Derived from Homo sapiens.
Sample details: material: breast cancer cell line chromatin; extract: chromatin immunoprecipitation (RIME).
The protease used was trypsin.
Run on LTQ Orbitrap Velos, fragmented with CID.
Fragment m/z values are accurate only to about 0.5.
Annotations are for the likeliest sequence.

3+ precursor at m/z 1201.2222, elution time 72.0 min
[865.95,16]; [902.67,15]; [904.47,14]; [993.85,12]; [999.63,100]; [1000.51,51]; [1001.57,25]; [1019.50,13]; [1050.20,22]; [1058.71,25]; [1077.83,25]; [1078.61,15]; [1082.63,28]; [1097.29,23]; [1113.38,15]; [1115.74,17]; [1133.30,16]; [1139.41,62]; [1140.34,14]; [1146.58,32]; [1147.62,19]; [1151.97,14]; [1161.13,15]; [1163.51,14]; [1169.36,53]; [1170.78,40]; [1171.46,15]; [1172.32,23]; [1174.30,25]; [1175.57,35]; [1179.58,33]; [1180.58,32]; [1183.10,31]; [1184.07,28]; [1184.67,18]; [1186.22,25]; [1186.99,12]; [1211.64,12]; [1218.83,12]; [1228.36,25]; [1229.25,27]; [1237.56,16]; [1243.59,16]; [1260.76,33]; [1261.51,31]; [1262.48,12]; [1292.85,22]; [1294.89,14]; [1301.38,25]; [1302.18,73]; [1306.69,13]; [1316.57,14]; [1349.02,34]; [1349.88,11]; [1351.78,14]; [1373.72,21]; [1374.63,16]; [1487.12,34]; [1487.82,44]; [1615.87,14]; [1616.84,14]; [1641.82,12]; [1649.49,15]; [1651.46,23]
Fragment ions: y8 = 999.63, b22++ = 1302.18, y28+++ = 1139.41, y8 isotope = 1000.51, y19++ = 1170.78, y12 or y24++ = 1487.12, y10 = 1260.76, y9 = 1146.58, b18++ = 1058.71, y20++ = 1228.36, y11 = 1373.72, y11 isotope = 1374.63, y7 = 902.67, y13 = 1615.87, y13 isotope = 1616.84, b8 = 904.47, b9 = 1019.50
Suggested sequence: ADAQQN[Deamidated]KFN[Deamidated]KDQQSAFYEILNM[Oxidation]PNLNEEQR - very low, 15%; ADAQ[Deamidated]QNKFN[Deamidated]KDQQSAFYEILNM[Oxidation]PNLNEEQR - very low, 10%; ADAQQ[Deamidated]NKFN[Deamidated]KDQQSAFYEILNM[Oxidation]PNLNEEQR - very low, 10%; ADAQQNKFN[Deamidated]KDQQ[Deamidated]SAFYEILNM[Oxidation]PNLNEEQR - very low, 5%
Localization is not certain.